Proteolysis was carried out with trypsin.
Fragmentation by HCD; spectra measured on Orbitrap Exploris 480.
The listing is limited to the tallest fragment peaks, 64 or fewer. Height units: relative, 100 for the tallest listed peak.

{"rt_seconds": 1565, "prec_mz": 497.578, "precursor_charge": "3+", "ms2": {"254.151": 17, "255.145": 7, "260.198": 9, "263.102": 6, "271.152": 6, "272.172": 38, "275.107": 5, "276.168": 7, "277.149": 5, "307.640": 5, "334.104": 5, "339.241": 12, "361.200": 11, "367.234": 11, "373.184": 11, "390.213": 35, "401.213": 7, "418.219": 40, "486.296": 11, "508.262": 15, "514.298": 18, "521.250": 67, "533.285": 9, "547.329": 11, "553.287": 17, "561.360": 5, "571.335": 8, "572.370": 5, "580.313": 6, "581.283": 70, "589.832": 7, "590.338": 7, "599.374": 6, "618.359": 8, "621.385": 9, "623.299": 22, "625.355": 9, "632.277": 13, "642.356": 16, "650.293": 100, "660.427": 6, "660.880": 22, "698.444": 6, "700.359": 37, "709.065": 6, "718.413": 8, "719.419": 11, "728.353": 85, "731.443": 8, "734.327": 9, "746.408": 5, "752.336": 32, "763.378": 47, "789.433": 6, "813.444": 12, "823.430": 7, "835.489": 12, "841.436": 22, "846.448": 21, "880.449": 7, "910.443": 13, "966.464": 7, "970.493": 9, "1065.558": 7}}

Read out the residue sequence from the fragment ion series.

Precursor m/z 497.578, charge 3+, neutral mass 1489.712 Da.

y ladder as read from the C-terminus, with water plus a proton (19.018) as the base:
y2 276.168: +257.150 = possibly E + K, or R + T (order not shown)
y3 390.213: +114.045 = N
y4 521.250: +131.037 = M
y5 650.293: +129.043 = E
y6 763.378: +113.085 = L/I
y7 910.443: +147.065 = F
Taking the last y ion from MH+ leaves 580.28 = residues not identified by this step

Reading the b ions from the N-terminus, with a proton (1.007) as the start:
b2 271.152: +270.145 = possibly N + R (order not shown)
b3 418.219: +147.067 = F
b4 581.283: +163.064 = Y
b5 728.353: +147.070 = F
b6 841.436: +113.083 = L/I

These steps get as far as <270.145>FYFLEMN<257.150>, leaving the gaps open. Mass does not tell L from I, so L stands for either.

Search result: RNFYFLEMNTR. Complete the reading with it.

RN accounts for the 270.145 gap (calc. 270.144).
TR accounts for the 257.150 gap (calc. 257.149).
Whole peptide: calculated 1489.714 Da, measured 1489.712.

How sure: confident, 99%
Fragment ions:
ion	m/z
y5	650.293
b5	728.353
b4	581.283
y4	521.250
y6	763.378
b3	418.219
a5	700.359
y3	390.213
b6	841.436
a4	553.287
y5-H2O	632.277
y7	910.443
a6	813.444
y3-NH3	373.184
y2	276.168
b6-H2O	823.430
b2	271.152